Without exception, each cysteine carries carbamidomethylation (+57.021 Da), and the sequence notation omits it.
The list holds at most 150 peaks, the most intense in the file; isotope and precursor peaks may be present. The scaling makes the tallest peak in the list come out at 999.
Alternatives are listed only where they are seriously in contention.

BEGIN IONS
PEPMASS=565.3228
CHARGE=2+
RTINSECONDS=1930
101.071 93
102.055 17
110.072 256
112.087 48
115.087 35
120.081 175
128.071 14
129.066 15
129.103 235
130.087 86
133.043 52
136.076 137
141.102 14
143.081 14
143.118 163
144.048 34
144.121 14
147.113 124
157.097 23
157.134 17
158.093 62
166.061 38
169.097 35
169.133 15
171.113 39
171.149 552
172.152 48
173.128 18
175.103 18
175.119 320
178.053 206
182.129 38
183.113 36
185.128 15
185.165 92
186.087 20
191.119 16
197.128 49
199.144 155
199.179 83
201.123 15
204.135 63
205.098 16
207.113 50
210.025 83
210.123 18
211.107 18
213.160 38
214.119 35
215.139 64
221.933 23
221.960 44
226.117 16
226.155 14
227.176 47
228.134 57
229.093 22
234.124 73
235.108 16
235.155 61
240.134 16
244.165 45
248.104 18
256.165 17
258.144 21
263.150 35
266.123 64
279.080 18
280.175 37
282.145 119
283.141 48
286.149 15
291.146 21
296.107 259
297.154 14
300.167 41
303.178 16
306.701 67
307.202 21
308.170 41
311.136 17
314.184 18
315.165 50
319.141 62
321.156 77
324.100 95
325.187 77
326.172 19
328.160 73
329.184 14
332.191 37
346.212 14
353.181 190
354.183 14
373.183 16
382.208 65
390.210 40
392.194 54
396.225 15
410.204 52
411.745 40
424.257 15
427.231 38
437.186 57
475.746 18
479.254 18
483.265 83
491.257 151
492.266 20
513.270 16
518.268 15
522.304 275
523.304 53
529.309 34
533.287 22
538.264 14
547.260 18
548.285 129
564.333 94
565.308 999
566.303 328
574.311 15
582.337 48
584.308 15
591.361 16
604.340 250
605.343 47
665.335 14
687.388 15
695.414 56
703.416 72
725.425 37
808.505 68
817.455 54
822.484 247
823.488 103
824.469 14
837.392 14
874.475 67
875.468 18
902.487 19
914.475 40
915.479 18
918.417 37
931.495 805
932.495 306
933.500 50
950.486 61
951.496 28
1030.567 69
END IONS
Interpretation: VVGGNVLTSQR (near certain)
Mods: none
Elemental formula: C47H84N16O16
Error: +5.2 ppm
Protein match: 5-oxoprolinase (OPLAH, O14841)
Protein's organism: Homo sapiens
Neutral mass: 1128.631 Da
Stretches of unproven order: none
Explained peaks:
y1	175.119
y2	303.178
y3	390.210
y4	491.257
y5	604.340
y6	703.416
y7	817.455
y8	874.475
y9	931.495
y10	1030.567
b2	199.144
b3	256.165
b5	427.231
y1-NH3	158.093
y2-NH3	286.149
y3-NH3	373.183
y9-NH3	914.475
b5-NH3	410.204
a2	171.149
internal VGG	214.119
internal GGN	229.093
internal VGGN	328.160
imm. Q	101.071
imm. R-NH3	112.087
a2 13C	172.152
y5 13C	605.343
y9-NH3 13C	915.479
y9 13C	932.495
y9 13C2	933.500
Likely co-fragmented peptide: CYLLVHQAK [z=2] - y1 147.113, b2 324.100, y3 346.212, b3 437.186, y4 483.265, y5 582.337, y7 808.505

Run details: Species: Homo sapiens. Conditions of this sample: material: liver tissue; method: LC-MS/MS, Q Exactive HF. Method used for fragmentation: HCD.